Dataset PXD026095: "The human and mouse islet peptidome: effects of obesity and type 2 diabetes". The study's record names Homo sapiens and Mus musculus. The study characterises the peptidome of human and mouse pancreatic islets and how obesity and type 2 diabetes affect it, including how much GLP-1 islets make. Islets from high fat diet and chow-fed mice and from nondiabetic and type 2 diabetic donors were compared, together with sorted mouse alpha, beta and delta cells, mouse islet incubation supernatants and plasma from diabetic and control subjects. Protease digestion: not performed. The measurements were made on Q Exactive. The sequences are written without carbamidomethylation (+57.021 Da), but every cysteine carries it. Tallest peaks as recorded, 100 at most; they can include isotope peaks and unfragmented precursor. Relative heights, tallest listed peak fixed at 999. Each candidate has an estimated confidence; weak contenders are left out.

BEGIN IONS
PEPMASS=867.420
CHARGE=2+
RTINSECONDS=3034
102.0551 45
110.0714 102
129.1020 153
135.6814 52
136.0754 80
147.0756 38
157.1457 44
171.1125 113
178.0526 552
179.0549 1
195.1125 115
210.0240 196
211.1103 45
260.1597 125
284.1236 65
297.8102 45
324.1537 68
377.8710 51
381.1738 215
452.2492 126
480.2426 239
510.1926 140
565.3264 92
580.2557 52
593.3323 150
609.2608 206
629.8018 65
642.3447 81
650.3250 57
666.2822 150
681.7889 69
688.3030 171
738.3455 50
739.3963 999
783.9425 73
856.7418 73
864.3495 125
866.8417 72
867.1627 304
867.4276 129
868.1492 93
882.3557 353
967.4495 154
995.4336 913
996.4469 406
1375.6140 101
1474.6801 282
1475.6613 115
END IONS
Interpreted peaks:
102.06: E immonium
110.07: H immonium
147.08: y(2)
171.11: int(LG)
195.11: int(PP)
260.16: y(3)
284.12: int(PEG)
324.15: int(PPE)
381.17: int(PPEG)
480.24: int(PPEGV)
510.19: b(5)
609.26: b(6)
642.34: y(7)
666.28: b(7)
688.30: b(14)²⁺
739.40: y(8)
864.35: b(9)-H2O
882.36: b(9)
967.45: a(10)
995.43: b(10)
1375.61: b(14)
1474.68: b(15)
Interpretation: AADHDVGSELPPEGVLGA
P(correct): 0.99
Calculated monoisotopic mass: 1732.8268 Da
Intensity explained: 60%
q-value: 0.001
From protein: ProSAAS (PCSK1N, Q9UHG2)